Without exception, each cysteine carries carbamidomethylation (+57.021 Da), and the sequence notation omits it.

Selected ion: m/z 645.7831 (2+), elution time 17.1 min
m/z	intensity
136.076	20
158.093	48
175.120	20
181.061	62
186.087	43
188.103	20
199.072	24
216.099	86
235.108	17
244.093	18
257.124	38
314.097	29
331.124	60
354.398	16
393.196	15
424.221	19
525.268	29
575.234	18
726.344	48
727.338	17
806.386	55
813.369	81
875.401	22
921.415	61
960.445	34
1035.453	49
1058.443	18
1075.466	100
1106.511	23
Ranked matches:
#1 SQDFSSNTNYK, probability 99%
Molecular formula: C54H79N15O22
Calculated monoisotopic mass: 1289.5524 Da
Backbone bonds with an ion: 6 of 10
Peptide ends: one end was not made by the enzyme
Assigned peaks: y3 = 424.221 | y4 = 525.268 | y6 = 726.344 | y7 = 813.369 | y8 = 960.445 | y9 = 1075.466 | b2 = 216.099 | b3 = 331.124 | y9-NH3 = 1058.443 | b2-NH3 = 199.072 | b3-NH3 = 314.097 | a2 = 188.103 | int. FS = 235.108 | int. QD = 244.093 | imm(Y) = 136.076

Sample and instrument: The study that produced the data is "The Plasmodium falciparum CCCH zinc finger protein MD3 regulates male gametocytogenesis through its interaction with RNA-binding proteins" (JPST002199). Sample conditions: organism: Plasmodium falciparum. Proteins were cut into peptides with trypsin. Fragmentation type: HCD.